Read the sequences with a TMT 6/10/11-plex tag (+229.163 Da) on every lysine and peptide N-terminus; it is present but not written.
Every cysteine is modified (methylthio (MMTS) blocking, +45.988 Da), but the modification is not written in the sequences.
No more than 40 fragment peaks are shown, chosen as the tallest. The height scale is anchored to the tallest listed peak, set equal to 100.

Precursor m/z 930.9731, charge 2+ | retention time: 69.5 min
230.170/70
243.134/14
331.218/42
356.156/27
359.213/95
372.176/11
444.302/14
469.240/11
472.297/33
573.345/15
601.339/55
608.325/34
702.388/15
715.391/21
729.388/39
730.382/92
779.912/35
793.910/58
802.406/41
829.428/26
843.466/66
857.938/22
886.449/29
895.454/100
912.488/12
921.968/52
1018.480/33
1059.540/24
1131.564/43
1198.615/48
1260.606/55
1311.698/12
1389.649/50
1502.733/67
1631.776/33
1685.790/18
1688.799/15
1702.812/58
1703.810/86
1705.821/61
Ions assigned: 802.406 -> y(8); 1018.480 -> y(10) +SE; 1131.564 -> y(11) +L; 1260.606 -> y(12) +E; 1389.649 -> y(13) +E; 1502.733 -> y(14) +L; 359.213 -> b(1) +E; 472.297 -> b(2) +L; 601.339 -> b(3) +E; 730.382 -> b(4) +E; 843.466 -> b(5) +L; 1059.540 -> b(7) +SE; 608.325 -> b(8)^2 +R; 729.388 -> b(10)^2 +LE; 793.910 -> b(11)^2 +E; 829.428 -> b(12)^2 +A; 857.938 -> b(13)^2 +G; 886.449 -> b(14)^2 +G; 912.488 -> b(6)-H2O; 1198.615 -> b(8)-NH3; 1311.698 -> b(9)-NH3; 331.218 -> a(1); 444.302 -> a(2); 573.345 -> a(3); 702.388 -> a(4); 921.968 -> precursor-H2O^2; 243.134 -> internal-LE; 372.176 -> internal-LEE; 230.170 -> tag ion
Sequence: ELEELSERLEEAGGA (50%); else ELEEISERLEEAGGA (50%)
Precursor neutral mass: 1859.932 Da

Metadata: The sample analysed here came from Mus musculus. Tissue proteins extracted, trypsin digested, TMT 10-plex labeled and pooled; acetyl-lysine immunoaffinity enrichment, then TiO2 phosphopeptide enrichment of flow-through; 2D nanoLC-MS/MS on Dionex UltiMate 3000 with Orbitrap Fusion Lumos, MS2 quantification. Conditions of this sample: strain: C57BL/6J; material: quadriceps muscle; extract: TiO2 phosphopeptide enrichment (acetyl-lysine flow-through); sex: female; mixed groups: young, aged, aged + Corylin, pooled reference. Digested with trypsin. Instrument for these spectra: Orbitrap Fusion Lumos.